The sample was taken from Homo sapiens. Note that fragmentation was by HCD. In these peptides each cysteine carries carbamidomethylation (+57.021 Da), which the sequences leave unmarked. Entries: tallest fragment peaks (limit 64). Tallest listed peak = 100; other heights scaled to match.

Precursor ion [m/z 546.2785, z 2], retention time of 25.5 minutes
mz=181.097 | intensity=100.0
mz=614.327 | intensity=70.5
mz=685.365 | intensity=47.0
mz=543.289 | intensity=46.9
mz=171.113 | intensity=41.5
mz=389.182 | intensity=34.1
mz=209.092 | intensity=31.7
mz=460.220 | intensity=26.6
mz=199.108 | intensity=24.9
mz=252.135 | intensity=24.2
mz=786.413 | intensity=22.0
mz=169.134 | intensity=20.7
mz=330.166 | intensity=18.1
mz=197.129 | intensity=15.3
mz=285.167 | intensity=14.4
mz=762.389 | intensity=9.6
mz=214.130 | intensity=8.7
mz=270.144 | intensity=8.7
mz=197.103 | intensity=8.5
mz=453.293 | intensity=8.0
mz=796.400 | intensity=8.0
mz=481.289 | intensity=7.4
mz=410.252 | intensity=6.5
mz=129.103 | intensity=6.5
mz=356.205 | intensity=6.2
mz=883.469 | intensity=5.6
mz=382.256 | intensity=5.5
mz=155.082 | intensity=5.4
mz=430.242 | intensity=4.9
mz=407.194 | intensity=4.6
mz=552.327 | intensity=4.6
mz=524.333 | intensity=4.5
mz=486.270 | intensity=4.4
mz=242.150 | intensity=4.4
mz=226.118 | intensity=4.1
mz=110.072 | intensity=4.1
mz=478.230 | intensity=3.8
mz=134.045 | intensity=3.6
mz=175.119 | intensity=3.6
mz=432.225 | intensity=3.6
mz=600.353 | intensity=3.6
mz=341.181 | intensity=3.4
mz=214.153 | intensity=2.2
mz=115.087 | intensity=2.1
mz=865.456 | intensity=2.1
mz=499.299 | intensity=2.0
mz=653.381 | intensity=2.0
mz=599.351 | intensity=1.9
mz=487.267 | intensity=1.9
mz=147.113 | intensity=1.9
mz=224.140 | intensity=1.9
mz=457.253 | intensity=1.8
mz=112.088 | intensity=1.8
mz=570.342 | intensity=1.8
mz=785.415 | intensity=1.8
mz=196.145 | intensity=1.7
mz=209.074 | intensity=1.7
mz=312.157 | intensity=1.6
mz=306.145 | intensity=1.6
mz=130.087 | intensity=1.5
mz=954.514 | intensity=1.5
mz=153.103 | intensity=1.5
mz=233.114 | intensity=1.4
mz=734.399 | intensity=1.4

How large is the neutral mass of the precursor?
The m/z less the proton mass (1.00728), all multiplied by 2, is 1090.542 Da.

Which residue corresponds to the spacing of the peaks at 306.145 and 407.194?
Here the gap is 101.049, a match for threonine (T) with its residue mass of 101.048.

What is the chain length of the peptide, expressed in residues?
11 residues in total.

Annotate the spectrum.
134.045 (y1); 233.114 (y2); 330.166 (y3); 486.270 (y4); 543.289 (y5); 614.327 (y6); 685.365 (y7); 786.413 (y8); 883.469 (y9); 209.092 (b2); 306.145 (b3); 407.194 (b4); 478.230 (b5); 762.389 (b8); 312.157 (y3-H2O); 865.456 (y9-H2O); 389.182 (b4-H2O); 460.220 (b5-H2O); 181.097 (a2); 734.399 (a8); 169.134 (int(PV-CO)); 171.113 (int(PT-CO)); 197.129 (int(PV)); 199.108 (int(PT)); 214.130 (int(GR)); 252.135 (int(PTA-H2O)); 270.144 (int(PTA)); 285.167 (int(AGR)); 341.181 (int(PTAA)); 356.205 (int(AAGR)); 410.252 (int(GRPV)); 112.088 (immonium R-NH3)

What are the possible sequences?
(-17.03)-QPPTAAGRPVD 99%

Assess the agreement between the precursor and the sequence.
From the calculated m/z, 546.2776, an error of +1.6 ppm follows.